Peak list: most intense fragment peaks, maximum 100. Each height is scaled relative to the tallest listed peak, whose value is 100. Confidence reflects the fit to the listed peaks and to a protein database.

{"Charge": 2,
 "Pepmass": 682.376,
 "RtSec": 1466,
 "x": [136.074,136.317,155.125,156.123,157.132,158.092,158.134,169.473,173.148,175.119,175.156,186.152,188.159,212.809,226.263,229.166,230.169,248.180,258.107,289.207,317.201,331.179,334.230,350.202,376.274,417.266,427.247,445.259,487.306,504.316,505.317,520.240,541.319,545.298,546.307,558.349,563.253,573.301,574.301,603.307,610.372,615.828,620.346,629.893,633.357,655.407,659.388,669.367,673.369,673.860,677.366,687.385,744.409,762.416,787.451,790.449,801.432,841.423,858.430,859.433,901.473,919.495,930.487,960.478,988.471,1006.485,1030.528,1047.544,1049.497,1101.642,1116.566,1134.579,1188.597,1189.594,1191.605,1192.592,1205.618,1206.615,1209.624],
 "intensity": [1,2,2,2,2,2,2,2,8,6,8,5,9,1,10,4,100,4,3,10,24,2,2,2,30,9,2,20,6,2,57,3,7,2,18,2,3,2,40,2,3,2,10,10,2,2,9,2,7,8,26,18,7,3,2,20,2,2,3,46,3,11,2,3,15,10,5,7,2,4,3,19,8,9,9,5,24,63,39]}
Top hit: (tmt)-SQELGDEK(tmt), almost certain, 99%
Modifications: a TMT 6/10/11-plex tag on the N-terminus and a TMT 6/10/11-plex tag on K8
Elemental formula: C52[13C]8H100N12[15N]2O21
Explained intensity: 62%
Bonds covered: 7 of 7
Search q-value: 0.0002
Neutral mass: 1362.737 Da
Order taken from the database: none
Peak labels: whole tag = 230.17 | y2 = 505.32 | b6 = 859.43 | b3 = 574.30 | y1 = 376.27 | y4 = 677.37 | b1 = 317.20 | b2 = 445.26 | y5 = 790.45 | a3 = 546.31 | b4 = 687.39 | b7 = 988.47 | y6 = 919.50 | a1 = 289.21 | y3 = 620.35 | a4 = 659.39 | a2 = 417.27 | p-NH3²⁺ = 673.86 | y7 = 1047.54 | p-H2O²⁺ = 673.37 | b5 = 744.41 | y2-H2O = 487.31 | y7-NH3 = 1030.53 | a7 = 960.48 | internal-QE = 258.11 | y6-H2O = 901.47 | b2-H2O = 427.25 | b6-H2O = 841.42 | b4-H2O = 669.37

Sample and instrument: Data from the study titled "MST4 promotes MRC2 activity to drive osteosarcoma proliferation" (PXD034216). Sample organism: Homo sapiens. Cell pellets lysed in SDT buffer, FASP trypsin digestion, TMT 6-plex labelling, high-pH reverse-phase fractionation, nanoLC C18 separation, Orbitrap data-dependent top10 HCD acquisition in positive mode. Experimental condition: strain: SaOS-2; material: osteosarcoma cells; tmt mix: MST4 overexpression and empty vector control, three replicates each. Cleaved with trypsin. Instrument: Orbitrap Fusion (fragmentation by HCD).